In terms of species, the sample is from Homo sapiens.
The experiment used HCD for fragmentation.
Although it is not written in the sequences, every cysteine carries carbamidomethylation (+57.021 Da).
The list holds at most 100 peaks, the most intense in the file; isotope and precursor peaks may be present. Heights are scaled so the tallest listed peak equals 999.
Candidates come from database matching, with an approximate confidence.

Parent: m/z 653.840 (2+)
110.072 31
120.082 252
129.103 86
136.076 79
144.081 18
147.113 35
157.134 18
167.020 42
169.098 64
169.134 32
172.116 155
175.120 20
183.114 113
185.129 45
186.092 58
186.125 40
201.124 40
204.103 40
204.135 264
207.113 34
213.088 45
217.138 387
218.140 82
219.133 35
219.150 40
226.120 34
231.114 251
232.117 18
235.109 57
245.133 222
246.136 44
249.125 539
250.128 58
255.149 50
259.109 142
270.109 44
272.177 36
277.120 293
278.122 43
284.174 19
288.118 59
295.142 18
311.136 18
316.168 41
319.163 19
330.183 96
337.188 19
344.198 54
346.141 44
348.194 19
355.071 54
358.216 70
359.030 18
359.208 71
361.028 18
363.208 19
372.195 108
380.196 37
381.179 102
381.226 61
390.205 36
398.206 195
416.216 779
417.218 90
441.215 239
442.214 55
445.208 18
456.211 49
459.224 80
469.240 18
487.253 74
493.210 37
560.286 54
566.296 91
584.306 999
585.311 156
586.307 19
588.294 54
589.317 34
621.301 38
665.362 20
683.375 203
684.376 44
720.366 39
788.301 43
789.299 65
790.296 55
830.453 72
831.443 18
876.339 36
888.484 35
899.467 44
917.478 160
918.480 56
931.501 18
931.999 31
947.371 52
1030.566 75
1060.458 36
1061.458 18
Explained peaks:
y1 +K	147.11
y2 +G	204.14
y3 +D	319.16
y4 +P	416.22
y5 +A	487.25
y6 +P	584.31
y7 +V	683.38
y9 +SF	917.48
y10 +L	1030.57
y11²⁺ +F	589.32
b2 +EF	277.12
b3 +L	390.21
y1-H2O	129.10
y2-H2O	186.13
y4-H2O	398.21
y5-H2O	469.24
y6-H2O	566.30
y7-H2O	665.36
y9-H2O	899.47
b2-H2O	259.11
b3-H2O	372.20
b4-H2O	459.22
a2	249.13
int. PA	169.10
int. LS-H2O	183.11
int. LS	201.12
int. SF-CO	207.11
int. PD	213.09
int. SF	235.11
int. PDG	270.11
int. FLS-H2O	330.18
int. FVP	344.20
int. FLS	348.19
int. PAPD	381.18
imm. F	120.08
a2 iso1	250.13
b2 iso1	278.12
y4 iso1	417.22
y6 iso1	585.31
y7 iso1	684.38
y9 iso1	918.48
Match: EFLSFVPAPDGK 0.99
PTMs: none
Formula: C62H91N13O18
Intensity explained: 63%
Bonds covered: 10 of 11
Protein match: Protein-arginine deiminase type-3 (PADI3, Q9ULW8)
Species: Homo sapiens
Neutral mass: 1305.665 Da
Residues the ladder does not order: S4-F5